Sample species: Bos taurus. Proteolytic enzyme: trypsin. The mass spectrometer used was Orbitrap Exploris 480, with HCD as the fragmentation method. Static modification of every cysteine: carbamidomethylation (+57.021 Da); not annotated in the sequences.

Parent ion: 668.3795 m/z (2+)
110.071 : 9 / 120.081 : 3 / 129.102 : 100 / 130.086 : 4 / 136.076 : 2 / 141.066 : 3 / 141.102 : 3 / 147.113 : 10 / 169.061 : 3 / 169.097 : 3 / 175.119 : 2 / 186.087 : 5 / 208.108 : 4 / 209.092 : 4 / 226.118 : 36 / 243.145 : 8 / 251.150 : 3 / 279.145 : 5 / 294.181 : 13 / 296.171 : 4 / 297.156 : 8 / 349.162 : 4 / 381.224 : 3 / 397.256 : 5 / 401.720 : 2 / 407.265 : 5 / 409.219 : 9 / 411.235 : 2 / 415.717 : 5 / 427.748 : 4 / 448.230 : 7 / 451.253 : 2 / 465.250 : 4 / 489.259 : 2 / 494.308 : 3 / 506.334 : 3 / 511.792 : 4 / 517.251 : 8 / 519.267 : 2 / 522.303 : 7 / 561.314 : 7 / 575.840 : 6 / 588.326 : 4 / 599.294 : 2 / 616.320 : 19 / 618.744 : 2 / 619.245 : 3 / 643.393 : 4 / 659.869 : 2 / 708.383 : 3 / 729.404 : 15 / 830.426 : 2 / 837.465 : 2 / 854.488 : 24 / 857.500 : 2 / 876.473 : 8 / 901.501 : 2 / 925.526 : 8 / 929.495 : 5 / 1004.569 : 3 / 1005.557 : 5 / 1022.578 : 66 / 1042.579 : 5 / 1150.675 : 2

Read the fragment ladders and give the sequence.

The 2+ precursor ion, m/z 668.3795, has neutral mass 1334.744 Da.

y series read C-terminus first; origin at water plus a proton (19.018):
y1 147.113: +128.095 = K
y2 294.181: +147.068 = F
y3 407.265: +113.084 = L/I
y4 506.334: +99.069 = V
y5 643.393: +137.059 = H
y7 854.488: +211.095 = tentatively N + P, order unknown
y8 925.526: +71.038 = A
y9 1022.578: +97.052 = P
y10 1150.675: +128.097 = K
Interval from the last y ion to the full peptide (MH+): 185.08 = tentatively A + N, or G + Q, order unknown

The b series goes from the N-terminus, and its starting value is a proton (1.007):
b2 186.087: +185.080 = tentatively A + N, or G + Q, order unknown
b4 411.235: +225.148 = tentatively K + P, order unknown
b? 830.426: +419.191 = a stretch that the mass alone does not identify
b? 929.495: +99.069 = V
b? 1042.579: +113.084 = L/I
End of the b ladder to MH+ - H2O: 275.16 = tentatively F + K, order unknown

Putting the steps together: <185.080>KPA<211.095>HVLFK. This is not a full sequence. L = Leu or Ile.

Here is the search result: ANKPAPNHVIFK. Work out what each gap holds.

185.080: AN, 185.080 by calculation
211.095: PN, 211.096 by calculation
Its calculated mass is 1334.746 Da, and the precursor gives 1334.744.

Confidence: very high
Assigned peaks:
y(1)	147.113
y(2)	294.181
y(3)	407.265
y(4)	506.334
y(5)	643.393
y(7)	854.488
y(7)++	427.748
y(8)	925.526
y(9)	1022.578
y(9)++	511.792
y(10)	1150.675
y(10)++	575.840
b(2)	186.087
b(4)	411.235
b(8)	830.426
b(8)++	415.717
b(9)	929.495
b(9)++	465.250
b(10)	1042.579
y(1)-H2O	129.102
y(1)-NH3	130.086
y(7)-NH3	837.465
y(9)-NH3	1005.557
b(2)-NH3	169.061
b(3)-H2O	296.171
b(3)-NH3	297.156
b(6)-H2O	561.314
a(9)	901.501
precursor-NH3++	659.869
internal-PA-CO	141.102
internal-PA	169.097
internal-NK	243.145
internal-PNH	349.162
internal-PNHV	448.230
internal-PAPNH	517.251
internal-PAPNHV	616.320
internal-PNHVIF	708.383
Imm-H	110.071
Imm-F	120.081